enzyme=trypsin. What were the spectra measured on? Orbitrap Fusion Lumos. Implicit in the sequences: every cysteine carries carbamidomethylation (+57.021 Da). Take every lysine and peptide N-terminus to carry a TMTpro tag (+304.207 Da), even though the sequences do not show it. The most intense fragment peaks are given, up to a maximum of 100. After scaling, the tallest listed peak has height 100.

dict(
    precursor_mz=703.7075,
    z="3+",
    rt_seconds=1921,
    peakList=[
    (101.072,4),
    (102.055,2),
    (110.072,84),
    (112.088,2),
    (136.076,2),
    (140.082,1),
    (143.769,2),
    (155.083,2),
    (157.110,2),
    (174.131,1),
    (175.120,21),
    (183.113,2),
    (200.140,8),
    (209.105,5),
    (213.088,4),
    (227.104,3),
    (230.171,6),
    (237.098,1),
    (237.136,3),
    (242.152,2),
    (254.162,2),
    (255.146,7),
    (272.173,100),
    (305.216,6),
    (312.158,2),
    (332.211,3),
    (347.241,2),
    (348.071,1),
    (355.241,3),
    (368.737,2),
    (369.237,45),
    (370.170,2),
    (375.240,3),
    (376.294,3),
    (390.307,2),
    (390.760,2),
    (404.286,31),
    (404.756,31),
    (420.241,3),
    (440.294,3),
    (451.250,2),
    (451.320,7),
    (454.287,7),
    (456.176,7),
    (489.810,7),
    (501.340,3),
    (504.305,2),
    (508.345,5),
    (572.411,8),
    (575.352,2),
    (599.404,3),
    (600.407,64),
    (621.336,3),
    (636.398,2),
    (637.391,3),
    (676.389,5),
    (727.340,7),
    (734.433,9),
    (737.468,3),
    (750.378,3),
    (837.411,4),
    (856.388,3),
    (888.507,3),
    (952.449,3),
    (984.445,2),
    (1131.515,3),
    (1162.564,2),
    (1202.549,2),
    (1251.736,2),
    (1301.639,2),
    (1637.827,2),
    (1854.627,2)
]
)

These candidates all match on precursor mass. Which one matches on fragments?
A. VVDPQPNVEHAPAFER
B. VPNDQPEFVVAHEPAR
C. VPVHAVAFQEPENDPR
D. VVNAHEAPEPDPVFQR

VPVHAVAFQEPENDPR, option C. b and y ions matched in the spectrum: 2 for A, 3 for B, 15 for C and 2 for D.

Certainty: 99%
Matched peaks:
- 101.072: immonium Q
- 102.055: immonium E
- 110.072: immonium H
- 112.088: immonium R-NH3
- 157.110: y(1)-H2O
- 175.120: y(1)
- 209.105: internal HA
- 213.088: internal DP
- 227.104: internal EP
- 237.136: internal VH
- 242.152: internal AVA
- 254.162: y(2)-H2O
- 255.146: y(2)-NH3
- 272.173: y(2)
- 305.216: tag ion
- 369.237: b(4)++
- 370.170: y(3)-NH3
- 376.294: a(1)
- 404.286: b(1)
- 404.756: b(5)++
- 454.287: b(6)++
- 456.176: internal PEND
- 489.810: b(7)++
- 501.340: b(2)
- 572.411: a(3)
- 600.407: b(3)
- 727.340: y(6)
- 737.468: b(4)
- 856.388: y(7)
- 984.445: y(8)
- 1131.515: y(9)
- 1202.549: y(10)